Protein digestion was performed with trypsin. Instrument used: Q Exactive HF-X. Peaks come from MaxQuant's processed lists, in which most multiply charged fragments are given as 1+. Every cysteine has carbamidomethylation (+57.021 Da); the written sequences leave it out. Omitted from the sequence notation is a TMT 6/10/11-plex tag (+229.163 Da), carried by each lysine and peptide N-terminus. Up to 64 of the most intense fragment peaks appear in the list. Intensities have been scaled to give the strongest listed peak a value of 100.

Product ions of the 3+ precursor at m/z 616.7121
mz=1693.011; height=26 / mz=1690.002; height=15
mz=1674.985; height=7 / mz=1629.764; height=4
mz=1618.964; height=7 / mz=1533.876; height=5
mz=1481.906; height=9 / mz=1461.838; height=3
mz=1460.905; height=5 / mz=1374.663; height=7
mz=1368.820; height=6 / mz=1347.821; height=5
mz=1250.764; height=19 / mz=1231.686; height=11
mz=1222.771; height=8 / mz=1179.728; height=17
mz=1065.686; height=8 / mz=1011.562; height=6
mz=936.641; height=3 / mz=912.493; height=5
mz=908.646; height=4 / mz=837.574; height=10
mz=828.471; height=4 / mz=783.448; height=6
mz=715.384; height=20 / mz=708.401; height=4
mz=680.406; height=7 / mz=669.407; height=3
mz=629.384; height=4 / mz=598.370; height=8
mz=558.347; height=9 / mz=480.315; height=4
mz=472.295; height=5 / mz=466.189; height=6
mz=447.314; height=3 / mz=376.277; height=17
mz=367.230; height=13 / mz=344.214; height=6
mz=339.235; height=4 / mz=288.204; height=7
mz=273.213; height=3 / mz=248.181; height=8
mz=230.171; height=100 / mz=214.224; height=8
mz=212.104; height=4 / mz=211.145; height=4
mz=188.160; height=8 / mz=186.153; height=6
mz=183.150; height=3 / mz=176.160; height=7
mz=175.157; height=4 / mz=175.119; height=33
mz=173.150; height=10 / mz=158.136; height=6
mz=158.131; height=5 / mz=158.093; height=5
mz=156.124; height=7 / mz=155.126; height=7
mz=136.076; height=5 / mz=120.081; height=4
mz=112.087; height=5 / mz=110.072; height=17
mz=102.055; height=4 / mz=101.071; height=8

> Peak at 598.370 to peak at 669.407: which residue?
The interval measures 71.037 and matches alanine (A), residue mass 71.037.

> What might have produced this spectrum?
HLKVENAPIVNR
Conf.: 0.99

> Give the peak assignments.
cleaved tag 230.17, y(1) 175.12, b(7) 1250.76, b(6) 1179.73, H immonium 110.07, b(1) 367.23, b(3) 837.57, y(11) 1481.91, y(5) 598.37, a(7) 1222.77, b(5) 1065.69, y(10) 1368.82, y(7) 783.45, y(9) 1011.56, y(1)-NH3 158.09, R-NH3 immonium 112.09, y(8) 912.49, b(8) 1347.82, b(9) 1460.91, b(2) 480.32, a(1) 339.24, E immonium 102.06, a(4) 908.65, y(6) 669.41, b(4) 936.64

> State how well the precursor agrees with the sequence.
The calculated m/z comes out at 616.7122, for an error of -0.1 ppm.